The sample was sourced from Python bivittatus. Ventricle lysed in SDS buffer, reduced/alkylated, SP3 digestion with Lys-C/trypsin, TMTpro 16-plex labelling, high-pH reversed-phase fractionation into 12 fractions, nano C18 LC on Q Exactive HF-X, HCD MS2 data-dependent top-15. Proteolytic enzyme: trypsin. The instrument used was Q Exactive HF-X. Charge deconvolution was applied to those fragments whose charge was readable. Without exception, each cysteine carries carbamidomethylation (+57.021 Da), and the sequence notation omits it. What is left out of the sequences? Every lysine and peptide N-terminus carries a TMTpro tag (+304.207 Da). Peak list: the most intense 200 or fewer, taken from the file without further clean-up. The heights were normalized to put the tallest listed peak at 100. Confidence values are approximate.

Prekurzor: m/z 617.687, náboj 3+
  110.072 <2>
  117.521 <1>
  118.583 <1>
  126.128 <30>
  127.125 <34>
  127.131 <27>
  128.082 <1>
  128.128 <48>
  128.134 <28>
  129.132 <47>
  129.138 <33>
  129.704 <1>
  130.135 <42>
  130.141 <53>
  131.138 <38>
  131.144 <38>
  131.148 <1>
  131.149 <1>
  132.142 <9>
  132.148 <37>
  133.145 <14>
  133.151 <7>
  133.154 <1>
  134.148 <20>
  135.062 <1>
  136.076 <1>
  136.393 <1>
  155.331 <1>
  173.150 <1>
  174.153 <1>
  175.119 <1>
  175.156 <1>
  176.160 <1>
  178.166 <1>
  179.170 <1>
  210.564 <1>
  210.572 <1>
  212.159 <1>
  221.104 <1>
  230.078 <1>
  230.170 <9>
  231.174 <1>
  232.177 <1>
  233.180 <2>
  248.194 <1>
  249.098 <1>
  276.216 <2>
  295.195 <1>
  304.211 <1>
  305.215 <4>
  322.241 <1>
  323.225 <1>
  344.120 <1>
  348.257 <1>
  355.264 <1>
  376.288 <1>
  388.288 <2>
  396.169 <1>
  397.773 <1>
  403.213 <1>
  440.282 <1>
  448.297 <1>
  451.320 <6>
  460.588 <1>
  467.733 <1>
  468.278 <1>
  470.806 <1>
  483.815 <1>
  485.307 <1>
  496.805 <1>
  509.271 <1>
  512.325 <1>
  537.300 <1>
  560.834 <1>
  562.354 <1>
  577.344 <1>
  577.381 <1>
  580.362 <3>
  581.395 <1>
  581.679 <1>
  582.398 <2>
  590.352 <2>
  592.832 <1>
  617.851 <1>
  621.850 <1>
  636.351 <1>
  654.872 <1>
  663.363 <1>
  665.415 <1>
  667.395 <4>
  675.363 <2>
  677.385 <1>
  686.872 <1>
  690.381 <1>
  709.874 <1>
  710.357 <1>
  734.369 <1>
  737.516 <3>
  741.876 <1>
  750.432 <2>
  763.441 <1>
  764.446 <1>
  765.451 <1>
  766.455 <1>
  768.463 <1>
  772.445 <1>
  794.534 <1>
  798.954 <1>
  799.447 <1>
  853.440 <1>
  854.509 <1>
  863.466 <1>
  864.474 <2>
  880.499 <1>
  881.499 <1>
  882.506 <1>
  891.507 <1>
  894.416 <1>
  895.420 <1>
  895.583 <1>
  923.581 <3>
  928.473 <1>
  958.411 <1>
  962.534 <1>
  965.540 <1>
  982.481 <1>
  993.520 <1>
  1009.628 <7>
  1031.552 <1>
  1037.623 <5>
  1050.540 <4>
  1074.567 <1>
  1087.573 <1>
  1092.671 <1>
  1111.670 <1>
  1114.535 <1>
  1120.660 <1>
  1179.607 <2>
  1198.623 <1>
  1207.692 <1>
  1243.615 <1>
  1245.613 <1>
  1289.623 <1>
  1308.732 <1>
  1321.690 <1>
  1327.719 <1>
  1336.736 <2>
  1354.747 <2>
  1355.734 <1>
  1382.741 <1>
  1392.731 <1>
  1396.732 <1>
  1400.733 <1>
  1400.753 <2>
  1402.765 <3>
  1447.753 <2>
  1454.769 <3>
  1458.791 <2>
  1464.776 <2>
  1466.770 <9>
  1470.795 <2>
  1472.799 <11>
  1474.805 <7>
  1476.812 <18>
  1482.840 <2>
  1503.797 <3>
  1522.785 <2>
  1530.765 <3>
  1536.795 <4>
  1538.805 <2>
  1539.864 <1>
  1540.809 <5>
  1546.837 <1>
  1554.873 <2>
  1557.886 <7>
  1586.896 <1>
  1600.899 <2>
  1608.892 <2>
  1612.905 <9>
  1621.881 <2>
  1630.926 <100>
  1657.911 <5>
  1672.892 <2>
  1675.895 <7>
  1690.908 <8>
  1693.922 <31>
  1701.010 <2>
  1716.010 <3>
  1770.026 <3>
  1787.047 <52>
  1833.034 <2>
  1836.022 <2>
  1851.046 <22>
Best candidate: KGENM[Oxidation]SEK [0.90]
Formula: C60[13C]21H138N14[15N]6O25S
Theoretical neutral mass: 1850.0389 Da
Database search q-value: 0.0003
Observed mass: 1850.039 Da
Annotation: 451.320 (y(1)), 580.362 (y(2)), 667.395 (y(3)), 928.473 (y(5)), 1114.535 (y(7)), 737.516 (b(1)), 794.534 (b(2)), 397.773 (b(2)²⁺), 923.581 (b(3)), 1037.623 (b(4)), 592.832 (b(5)²⁺), 636.351 (b(6)²⁺), 1400.733 (b(7)), 562.354 (y(2)-H2O), 750.432 (y(4)-CH4SO), 864.474 (y(5)-CH4SO), 993.520 (y(6)-CH4SO), 1050.540 (y(7)-CH4SO), 1120.660 (b(5)-CH4SO), 1207.692 (b(6)-CH4SO), 1336.736 (b(7)-CH4SO), 895.583 (a(3)), 1009.628 (a(4)), 1851.046 (precursor), 305.215 (whole tag), 126.128 (reporter), 127.125 (reporter), 127.131 (reporter), 128.128 (reporter), 128.134 (reporter), 129.132 (reporter), 129.138 (reporter), 130.135 (reporter), 130.141 (reporter), 131.138 (reporter), 131.144 (reporter), 131.148 (reporter), 131.149 (reporter), 132.142 (reporter), 132.148 (reporter), 133.145 (reporter), 133.151 (reporter), 133.154 (reporter), 134.148 (reporter)